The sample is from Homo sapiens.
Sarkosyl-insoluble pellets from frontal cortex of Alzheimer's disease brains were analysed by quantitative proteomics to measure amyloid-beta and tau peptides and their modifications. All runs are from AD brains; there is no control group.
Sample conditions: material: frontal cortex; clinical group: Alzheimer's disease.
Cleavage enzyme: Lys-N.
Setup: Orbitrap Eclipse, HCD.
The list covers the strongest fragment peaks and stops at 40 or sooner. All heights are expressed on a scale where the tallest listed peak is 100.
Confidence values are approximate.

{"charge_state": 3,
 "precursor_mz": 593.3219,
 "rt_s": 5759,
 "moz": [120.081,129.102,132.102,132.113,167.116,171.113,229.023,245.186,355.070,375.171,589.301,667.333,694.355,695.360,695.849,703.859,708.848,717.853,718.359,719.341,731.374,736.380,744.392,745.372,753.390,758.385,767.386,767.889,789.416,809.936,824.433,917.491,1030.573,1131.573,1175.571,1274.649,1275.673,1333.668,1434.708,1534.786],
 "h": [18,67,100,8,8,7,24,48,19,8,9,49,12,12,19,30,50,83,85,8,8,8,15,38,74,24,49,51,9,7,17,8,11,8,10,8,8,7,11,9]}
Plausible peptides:
* KMDELQLFRGDTVLL, 0.90
PTMs: none
Chemical formula: C79H132N20O24S
Calculated monoisotopic mass: 1776.9444 Da
Matched intensity: 56%
Bonds covered: 5 of 14
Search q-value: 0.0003
Protein: Transitional endoplasmic reticulum ATPase (VCP, P55072)
Species: Homo sapiens
Residues whose order the peaks leave open: K1-D3, E4-D11
Peak annotations:
132.102,y1
718.359,b12^2+ isotope
717.853,b12^2+
767.889,b13^2+ isotope
708.848,b12-18^2+
667.333,b11^2+
767.386,b13^2+
245.186,y2
758.385,b13-18^2+
120.081,imm F
1434.708,b12
375.171,b3
1333.668,b11